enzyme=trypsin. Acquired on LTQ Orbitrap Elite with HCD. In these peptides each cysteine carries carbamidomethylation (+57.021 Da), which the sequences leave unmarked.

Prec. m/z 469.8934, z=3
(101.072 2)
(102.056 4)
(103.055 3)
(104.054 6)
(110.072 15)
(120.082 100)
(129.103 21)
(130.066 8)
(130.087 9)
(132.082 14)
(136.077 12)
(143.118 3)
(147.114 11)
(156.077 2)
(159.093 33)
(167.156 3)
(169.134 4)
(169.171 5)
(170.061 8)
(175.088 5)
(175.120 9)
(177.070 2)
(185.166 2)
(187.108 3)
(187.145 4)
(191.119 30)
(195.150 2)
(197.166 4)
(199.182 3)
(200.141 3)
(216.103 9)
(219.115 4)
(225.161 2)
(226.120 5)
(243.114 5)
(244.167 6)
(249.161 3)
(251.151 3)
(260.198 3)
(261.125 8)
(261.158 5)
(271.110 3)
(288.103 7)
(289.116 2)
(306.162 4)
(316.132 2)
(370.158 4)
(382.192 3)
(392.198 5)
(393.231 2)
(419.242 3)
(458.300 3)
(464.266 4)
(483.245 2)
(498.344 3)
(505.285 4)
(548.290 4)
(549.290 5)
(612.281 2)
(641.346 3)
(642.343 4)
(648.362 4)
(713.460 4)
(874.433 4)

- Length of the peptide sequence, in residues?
  A total of 11 residues.

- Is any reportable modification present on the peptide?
  No, none to report.

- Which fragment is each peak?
  147.114 = y1 +K, 261.158 = y2 +N, 392.198 = y3 +M, 505.285 = y4 +L, 642.343 = y5 +H, 874.433 = y7 +TM, 219.115 = b2 +AF, 129.103 = y1-18, 130.087 = y1-17, 191.119 = a2, 251.151 = int HL, 316.132 = int WE, 370.158 = int TMH, 382.192 = int MHL, 483.245 = int TMHL, 102.056 = Imm-E, 104.054 = Imm-M, 110.072 = Imm-H, 120.082 = Imm-F, 159.093 = Imm-W

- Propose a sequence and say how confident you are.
  AFWETMHLMNK [very high]

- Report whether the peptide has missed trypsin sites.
  None.

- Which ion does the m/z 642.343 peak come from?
  The ion y5 gives the peak at m/z 642.343; it corresponds to the last 5 residues (HLMNK), charge 1+.

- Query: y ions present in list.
  y1, y2, y3, y4, y5 and y7.